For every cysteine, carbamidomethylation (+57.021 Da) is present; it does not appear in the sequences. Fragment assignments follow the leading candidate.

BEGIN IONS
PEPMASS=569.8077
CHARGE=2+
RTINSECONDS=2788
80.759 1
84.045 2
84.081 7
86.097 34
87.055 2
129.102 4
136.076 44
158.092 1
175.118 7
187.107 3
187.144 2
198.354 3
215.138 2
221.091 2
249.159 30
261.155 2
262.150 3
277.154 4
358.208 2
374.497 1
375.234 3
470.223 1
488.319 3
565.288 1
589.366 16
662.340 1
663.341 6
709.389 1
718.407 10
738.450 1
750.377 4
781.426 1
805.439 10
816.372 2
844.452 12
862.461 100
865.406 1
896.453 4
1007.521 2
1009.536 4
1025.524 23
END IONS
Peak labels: 175.118: y1, 262.150: y2, 375.234: y3, 488.319: y4, 589.366: y5, 718.407: y6, 805.439: y7, 862.461: y8, 1025.524: y9, 277.154: b2, 158.092: y1-17, 358.208: y3-17, 844.452: y8-18, 1007.521: y9-18, 249.159: a2, 187.144: TL-28 internal, 215.138: TL internal, 221.091: YG internal, 84.045: imm(E-18), 86.097: imm(L/I), 136.076: imm(Y)
Candidates, best first:
- LYGSETLLSR | 0.99
Mods: none | Theoretical neutral mass: 1137.6030 Da | Mass error: -1.9 ppm | Matched intensity: 86% | Backbone bonds with an ion: 9 of 9 | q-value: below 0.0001 | Order not fixed by the main ion series: none

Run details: Derived from Schistosoma mansoni. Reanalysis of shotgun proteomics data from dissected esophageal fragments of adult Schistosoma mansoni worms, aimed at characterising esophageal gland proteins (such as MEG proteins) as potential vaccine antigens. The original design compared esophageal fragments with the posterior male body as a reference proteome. The sample: material: esophageal fragment of adult worm; time: adult, 45 days after mouse infection. The peptides result from digestion with trypsin. Instrument for these spectra: Q Exactive HF.